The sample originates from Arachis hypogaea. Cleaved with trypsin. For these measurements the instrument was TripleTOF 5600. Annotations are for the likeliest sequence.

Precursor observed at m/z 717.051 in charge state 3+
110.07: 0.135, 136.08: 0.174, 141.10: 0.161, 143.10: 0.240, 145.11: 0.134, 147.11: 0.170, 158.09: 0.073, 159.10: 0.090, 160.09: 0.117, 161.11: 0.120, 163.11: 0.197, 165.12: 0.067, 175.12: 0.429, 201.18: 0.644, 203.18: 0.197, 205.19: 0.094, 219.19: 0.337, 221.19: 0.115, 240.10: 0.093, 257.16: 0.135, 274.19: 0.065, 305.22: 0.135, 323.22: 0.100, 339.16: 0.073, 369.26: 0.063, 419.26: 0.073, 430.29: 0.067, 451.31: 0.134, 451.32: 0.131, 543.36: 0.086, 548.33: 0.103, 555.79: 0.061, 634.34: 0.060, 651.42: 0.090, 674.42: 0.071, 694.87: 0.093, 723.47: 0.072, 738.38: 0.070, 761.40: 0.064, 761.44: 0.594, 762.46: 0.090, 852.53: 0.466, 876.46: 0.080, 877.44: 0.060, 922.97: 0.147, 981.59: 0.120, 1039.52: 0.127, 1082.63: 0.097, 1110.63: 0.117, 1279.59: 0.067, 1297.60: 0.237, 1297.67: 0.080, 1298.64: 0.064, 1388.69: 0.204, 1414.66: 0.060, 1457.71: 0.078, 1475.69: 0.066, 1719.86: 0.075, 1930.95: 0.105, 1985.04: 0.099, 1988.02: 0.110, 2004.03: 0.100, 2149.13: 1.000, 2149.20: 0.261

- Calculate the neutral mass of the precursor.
  It comes to 2148.131 Da, via (m/z − 1.00728) × 3.

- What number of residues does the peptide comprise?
  13 residues in total.

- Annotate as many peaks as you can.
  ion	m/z
y1+ +R	175.12
y2+ +V	274.19
y5+ +LGV	543.36
y7+ +SM	761.44
y8+ +D	876.46
y9+ +Y	1039.52
y11+ +EE	1297.60
b1++ +[iTRAQ8plex]-K[iTRAQ8plex]	369.26
b2+ +D	852.53
b3+ +E	981.59
b4+ +E	1110.63
b6+ +YD	1388.69
b6++	694.87
b7++ +S	738.38
b9+ +ML	1719.86
y1-NH3+	158.09
y2-NH3+	257.16
y11-H2O+	1279.59
b7-H2O+	1457.71
a4+	1082.63
precursor+	2149.13
immonium Y	136.08

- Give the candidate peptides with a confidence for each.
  {"[iTRAQ8plex]-K[iTRAQ8plex]DEEYDSMLGVVR": "99%"}

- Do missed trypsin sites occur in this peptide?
  The peptide has 1, after K1.

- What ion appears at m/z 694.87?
  Peak m/z 694.87 -> b6++: the first 6 residues (KDEEYD), charge 2+.